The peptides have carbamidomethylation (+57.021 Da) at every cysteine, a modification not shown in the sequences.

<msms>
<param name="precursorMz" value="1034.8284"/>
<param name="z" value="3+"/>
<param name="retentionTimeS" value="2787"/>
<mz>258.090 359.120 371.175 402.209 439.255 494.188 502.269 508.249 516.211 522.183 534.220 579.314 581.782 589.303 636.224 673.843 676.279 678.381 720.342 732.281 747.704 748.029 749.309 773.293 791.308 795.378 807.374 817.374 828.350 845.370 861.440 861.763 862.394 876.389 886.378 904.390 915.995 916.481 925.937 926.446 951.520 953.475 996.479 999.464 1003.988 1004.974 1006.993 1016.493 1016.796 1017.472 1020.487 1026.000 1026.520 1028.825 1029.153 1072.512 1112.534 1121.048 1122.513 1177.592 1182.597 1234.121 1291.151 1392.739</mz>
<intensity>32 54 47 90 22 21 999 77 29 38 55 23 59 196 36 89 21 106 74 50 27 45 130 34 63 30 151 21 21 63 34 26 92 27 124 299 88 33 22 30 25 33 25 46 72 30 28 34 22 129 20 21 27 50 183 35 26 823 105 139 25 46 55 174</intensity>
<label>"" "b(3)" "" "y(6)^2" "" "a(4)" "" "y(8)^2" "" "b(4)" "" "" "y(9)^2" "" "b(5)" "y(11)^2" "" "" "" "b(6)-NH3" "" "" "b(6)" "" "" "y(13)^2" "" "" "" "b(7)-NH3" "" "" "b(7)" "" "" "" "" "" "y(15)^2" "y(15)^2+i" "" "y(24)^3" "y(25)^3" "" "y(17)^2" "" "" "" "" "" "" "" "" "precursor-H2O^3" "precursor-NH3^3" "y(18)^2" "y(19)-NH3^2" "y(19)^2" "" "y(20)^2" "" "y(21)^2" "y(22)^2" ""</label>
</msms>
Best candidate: DENYNLLPHGVNFQDAIFPDTQENRR
How sure: near certain
Runners-up: -
Mods: none; Calculated mass: 3101.4591 Da; Precursor error: +1.4 ppm; Bonds covered: 15 of 25; Neutral mass: 3101.463 Da

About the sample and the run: Recorded for this sample: run type: standard. Fragmentation method: HCD. These are synthetic peptides, not a digest.